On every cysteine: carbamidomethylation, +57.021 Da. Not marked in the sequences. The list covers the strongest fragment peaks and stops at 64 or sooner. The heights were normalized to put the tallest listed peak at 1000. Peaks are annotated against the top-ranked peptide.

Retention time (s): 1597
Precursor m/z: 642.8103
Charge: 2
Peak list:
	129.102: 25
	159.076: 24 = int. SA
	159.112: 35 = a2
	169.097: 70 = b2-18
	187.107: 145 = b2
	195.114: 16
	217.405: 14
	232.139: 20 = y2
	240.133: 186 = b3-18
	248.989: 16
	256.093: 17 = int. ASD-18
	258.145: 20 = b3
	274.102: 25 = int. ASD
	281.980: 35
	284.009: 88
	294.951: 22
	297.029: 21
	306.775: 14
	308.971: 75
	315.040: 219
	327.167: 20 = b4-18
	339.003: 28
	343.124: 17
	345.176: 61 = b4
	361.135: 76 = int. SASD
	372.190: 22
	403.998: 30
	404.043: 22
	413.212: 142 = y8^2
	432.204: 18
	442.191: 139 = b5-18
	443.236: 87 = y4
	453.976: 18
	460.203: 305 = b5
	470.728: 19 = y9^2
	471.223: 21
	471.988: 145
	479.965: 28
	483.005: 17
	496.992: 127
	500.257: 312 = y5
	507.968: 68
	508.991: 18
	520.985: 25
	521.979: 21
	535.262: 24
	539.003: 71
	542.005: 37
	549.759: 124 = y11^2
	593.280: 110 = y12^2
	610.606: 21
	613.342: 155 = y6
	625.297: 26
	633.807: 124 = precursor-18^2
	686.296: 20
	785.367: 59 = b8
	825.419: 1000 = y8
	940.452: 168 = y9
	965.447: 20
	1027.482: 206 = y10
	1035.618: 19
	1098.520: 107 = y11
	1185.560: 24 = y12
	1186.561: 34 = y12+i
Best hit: VSASDPDLGPNGR - 99%
PTMs: none; Calculated mass: 1283.6106 Da; Precursor error: -3.5 ppm; Bonds covered: 9 of 12; Protein: Protocadherin gamma-B1 (PCDHGB1, Q9Y5G3); Protein's organism: Homo sapiens; Precursor neutral mass: 1283.606 Da

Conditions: Source species: Homo sapiens. Fragmentation technique: HCD.